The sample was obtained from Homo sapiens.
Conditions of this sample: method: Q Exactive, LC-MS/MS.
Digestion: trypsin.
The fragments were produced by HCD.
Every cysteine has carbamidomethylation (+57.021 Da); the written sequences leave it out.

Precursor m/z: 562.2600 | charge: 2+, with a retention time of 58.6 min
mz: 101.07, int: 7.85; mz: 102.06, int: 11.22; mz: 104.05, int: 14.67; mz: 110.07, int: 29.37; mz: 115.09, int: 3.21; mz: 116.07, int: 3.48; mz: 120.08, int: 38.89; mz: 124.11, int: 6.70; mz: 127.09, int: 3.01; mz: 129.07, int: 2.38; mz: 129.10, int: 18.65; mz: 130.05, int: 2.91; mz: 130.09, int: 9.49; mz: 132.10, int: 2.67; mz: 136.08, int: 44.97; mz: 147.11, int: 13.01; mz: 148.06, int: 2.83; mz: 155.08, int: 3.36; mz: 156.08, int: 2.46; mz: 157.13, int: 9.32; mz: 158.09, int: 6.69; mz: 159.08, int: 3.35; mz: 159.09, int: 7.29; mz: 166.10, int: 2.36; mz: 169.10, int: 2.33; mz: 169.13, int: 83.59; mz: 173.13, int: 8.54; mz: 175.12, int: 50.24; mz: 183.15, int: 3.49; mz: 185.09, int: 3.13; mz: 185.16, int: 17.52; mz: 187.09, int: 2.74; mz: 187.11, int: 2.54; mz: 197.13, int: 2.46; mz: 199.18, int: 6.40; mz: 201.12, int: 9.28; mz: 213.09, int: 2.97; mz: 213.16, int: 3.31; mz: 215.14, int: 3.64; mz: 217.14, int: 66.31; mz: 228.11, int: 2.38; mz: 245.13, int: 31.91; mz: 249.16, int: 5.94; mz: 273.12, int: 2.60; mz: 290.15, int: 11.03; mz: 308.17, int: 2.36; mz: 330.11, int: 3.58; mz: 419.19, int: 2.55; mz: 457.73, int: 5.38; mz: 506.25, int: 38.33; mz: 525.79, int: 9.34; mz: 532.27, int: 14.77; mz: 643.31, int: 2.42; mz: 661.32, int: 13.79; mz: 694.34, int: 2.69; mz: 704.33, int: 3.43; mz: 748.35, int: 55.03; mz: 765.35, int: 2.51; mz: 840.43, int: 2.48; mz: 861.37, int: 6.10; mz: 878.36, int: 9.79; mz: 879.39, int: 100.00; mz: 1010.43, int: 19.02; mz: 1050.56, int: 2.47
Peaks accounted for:
102.06	Imm-E
104.05	Imm-M
158.09	y1-NH3
175.12	y1
217.14	a2
245.13	b2
273.12	y2-NH3
290.15	y2
419.19	y3
532.27	y4
643.31	y5-H2O
661.32	y5
748.35	y6
861.37	y7-H2O
879.39	y7
1010.43	y8
Putative IDs: {"LMMSELEN(+0.98)R": "99%"}
Chemical formula: C45H78N12O17S2 | Monoisotopic mass: 1122.5049 Da | Bond coverage: 8 of 8 | From protein: Adenylate kinase 4, mitochondrial (AK4, P27144) | Organism: Homo sapiens | Residues whose order the peaks leave open: none